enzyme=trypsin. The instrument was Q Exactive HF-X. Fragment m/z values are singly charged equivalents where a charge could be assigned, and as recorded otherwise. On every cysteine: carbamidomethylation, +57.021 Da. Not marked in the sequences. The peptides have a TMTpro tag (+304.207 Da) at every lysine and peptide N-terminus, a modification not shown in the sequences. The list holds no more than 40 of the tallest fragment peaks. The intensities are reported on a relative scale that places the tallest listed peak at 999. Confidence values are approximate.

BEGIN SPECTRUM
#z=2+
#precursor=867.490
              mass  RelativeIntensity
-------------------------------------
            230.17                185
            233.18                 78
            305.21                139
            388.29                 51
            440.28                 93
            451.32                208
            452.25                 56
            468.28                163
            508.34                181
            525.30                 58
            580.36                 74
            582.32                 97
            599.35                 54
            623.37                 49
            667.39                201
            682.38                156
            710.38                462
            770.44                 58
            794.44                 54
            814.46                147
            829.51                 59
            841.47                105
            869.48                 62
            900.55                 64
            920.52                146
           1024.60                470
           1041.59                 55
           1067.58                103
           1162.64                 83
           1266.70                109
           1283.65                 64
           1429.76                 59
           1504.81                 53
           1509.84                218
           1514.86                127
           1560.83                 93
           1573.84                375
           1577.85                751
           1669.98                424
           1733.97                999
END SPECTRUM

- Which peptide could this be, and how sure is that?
  YGGQPLFSEK, 0.99

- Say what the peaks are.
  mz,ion
305.21,cleaved tag
440.28,a1
451.32,y1
468.28,b1
525.30,b2
580.36,y2
582.32,b3
667.39,y3
682.38,a4
710.38,b4
814.46,y4
920.52,b6
1024.60,y6
1067.58,b7
1266.70,y9
1283.65,b9
1733.97,precursor

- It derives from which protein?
  Heterogeneous nuclear ribonucleoprotein U-like protein 2 (HNRNPUL2, A0A9F5JCL6), residues 121 to 130.

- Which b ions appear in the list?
  b1, b2, b3, b4, b6, b7 and b9.

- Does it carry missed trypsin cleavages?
  Zero.